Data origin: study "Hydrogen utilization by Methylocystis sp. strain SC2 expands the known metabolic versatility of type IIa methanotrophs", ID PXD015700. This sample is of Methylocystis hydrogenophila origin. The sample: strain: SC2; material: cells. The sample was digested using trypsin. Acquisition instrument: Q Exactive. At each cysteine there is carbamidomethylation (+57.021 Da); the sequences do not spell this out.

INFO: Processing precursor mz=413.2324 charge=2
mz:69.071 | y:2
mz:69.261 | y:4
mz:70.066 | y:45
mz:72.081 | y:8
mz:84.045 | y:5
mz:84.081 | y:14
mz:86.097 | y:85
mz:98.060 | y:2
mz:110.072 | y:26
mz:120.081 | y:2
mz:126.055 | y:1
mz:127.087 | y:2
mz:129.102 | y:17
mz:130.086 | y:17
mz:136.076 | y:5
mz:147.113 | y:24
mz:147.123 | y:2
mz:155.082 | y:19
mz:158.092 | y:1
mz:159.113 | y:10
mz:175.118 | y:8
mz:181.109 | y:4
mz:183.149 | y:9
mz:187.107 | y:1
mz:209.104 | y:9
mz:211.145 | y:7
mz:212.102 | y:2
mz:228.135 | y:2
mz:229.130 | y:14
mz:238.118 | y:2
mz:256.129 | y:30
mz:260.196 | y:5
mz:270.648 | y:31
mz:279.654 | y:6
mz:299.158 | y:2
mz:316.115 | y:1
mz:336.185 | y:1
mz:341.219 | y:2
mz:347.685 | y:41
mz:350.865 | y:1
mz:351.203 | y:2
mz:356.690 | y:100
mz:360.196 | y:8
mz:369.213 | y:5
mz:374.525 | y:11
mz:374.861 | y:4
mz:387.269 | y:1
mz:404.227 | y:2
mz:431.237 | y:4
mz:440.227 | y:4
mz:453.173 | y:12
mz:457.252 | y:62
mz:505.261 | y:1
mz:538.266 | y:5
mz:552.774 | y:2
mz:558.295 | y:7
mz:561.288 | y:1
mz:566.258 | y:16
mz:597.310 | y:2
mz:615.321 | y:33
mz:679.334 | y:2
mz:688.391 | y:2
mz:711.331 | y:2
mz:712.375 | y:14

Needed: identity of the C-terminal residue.
Arginine, written R.

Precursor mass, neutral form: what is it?
Using (m/z − 1.00728) × 2, the mass is 824.450 Da.

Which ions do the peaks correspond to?
y1 +R (175.118); y4 +GAG (360.196); y5 +P (457.252); y5 2+ (229.130); y6 +T (558.295); y6 2+ (279.654); y7 +G (615.321); y8 +P (712.375); y8 2+ (356.690); b2 +IP (211.145); b4 +GT (369.213); y1-NH3 (158.092); y5-NH3 (440.227); y6-H2O 2+ (270.648); y7-H2O (597.310); y7-H2O 2+ (299.158); y8-H2O 2+ (347.685); b4-H2O (351.203); a2 (183.149); a4 (341.219); prec-H2O 2+ (404.227); PG-CO internal (127.087); PG internal (155.082); PGT-H2O internal (238.118); PGT internal (256.129); Imm-P (70.066); Imm-L/I (86.097)

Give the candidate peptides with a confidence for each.
IPGTPGAGR
Match confidence: 99%

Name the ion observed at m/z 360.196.
The peak at m/z 360.196 is y4: the last 4 residues (GAGR), charge 1+.

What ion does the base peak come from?
Peak at m/z 356.690, assigned y8 2+: the last 8 residues (PGTPGAGR), charge 2+.

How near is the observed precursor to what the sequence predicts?
Theory gives m/z 413.2325; the error is then -0.2 ppm.

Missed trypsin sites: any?
Missed cleavages: none.